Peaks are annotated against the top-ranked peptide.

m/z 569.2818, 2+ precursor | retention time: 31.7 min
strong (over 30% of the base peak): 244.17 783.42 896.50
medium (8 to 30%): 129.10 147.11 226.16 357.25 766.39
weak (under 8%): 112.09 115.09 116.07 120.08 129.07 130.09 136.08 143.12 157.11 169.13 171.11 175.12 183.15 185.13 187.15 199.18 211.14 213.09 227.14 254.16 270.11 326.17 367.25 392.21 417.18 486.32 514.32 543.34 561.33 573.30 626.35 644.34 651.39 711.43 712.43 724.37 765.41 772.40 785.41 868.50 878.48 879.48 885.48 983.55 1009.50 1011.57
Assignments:
y1 +R	175.12
y5	651.39
y9	1009.50
b2 +GA	129.07
y1-H2O	157.11
Imm-R-NH3	112.09
Imm-Y	136.08
Ranking:
#1 GADGADYVTLR, probability 0.90
Theoretical neutral mass: 1136.5462 Da | Precursor mass error: +2.5 ppm | Intensity explained: 4% | Backbone bonds with an ion: 3 of 10 | Observed mass: 1136.549 Da | Residues whose order the peaks leave open: G1-A2, D3-D6, Y7-L10

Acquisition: Digestion of the proteins employed trypsin. Method used for fragmentation: HCD.